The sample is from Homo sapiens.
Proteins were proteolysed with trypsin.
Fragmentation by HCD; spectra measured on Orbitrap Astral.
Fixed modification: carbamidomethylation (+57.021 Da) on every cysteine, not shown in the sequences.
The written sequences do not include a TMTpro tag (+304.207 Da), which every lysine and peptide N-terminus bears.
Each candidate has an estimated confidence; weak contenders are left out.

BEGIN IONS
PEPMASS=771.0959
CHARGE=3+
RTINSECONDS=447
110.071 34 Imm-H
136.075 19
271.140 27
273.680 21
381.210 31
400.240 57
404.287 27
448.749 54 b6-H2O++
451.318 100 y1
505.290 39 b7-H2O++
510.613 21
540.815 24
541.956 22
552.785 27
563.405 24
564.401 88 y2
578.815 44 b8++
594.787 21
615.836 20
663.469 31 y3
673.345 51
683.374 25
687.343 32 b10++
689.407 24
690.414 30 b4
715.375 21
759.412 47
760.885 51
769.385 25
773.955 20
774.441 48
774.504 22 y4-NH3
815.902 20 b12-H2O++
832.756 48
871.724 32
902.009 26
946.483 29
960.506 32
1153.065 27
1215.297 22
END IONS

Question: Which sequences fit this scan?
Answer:
- IQSGHSLEGCFQVIK, high, 99%

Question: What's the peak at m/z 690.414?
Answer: Peak m/z 690.414 -> b4: the first 4 residues (IQSG), charge 1+.